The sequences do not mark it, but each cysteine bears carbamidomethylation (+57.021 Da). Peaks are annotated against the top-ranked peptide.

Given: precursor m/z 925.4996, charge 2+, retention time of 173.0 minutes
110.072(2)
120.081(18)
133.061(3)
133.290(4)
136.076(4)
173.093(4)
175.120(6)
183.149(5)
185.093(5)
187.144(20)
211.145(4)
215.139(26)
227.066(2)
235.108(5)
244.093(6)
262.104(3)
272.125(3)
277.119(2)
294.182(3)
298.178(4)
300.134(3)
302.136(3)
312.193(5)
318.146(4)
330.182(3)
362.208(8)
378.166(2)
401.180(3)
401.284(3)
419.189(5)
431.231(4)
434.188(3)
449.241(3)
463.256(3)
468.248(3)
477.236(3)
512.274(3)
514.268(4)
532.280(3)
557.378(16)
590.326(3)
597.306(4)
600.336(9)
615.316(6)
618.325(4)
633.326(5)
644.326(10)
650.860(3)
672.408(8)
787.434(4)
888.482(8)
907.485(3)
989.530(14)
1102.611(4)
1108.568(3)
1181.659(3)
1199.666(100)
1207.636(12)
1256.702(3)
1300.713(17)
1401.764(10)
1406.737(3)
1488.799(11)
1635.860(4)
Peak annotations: y1 +R at 175.12 | y3 +LL at 401.28 | y5 +GV at 557.38 | y6 +D at 672.41 | y7 +D at 787.43 | y8 +T at 888.48 | y9 +T at 989.53 | y10 +L at 1102.61 | y11 +P at 1199.67 | y11^2 at 600.34 | y12 +T at 1300.71 | y12^2 at 650.86 | y13 +T at 1401.76 | y14 +S at 1488.80 | y15 +F at 1635.86 | b2 +TL at 215.14 | b3 +F at 362.21 | b4 +S at 449.24 | y11-H2O at 1181.66 | b4-H2O at 431.23 | b5-H2O at 532.28 | b6-H2O at 633.33 | a2 at 187.14 | PL-CO internal at 183.15 | PL internal at 211.15 | FS internal at 235.11 | DGV internal at 272.13 | TPL-H2O internal at 294.18 | TPL internal at 312.19 | immonium F at 120.08
Best hit: TLFSTTPLTTDDGVLLR
Assignment confidence: near certain, 99%
Alternative assignments: nothing close
Modified residues: none
Cleavages seen: 13 of 16
Protein match: Dual E2 ubiquitin-conjugating enzyme/E3 ubiquitin-protein ligase BIRC6 (BIRC6, A0A8V0XP61)
Location: 3989-4005
Organism: Gallus gallus
Measured neutral mass: 1848.985 Da
Order not shown by the fragments: T1-L2, G13-V14

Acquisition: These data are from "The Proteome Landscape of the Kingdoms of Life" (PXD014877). Recorded for this sample: organism: Gallus gallus; fraction: high-pH fraction 7. Cleavage enzyme: trypsin. The measurements used Q Exactive as the mass spectrometer and HCD for fragmentation.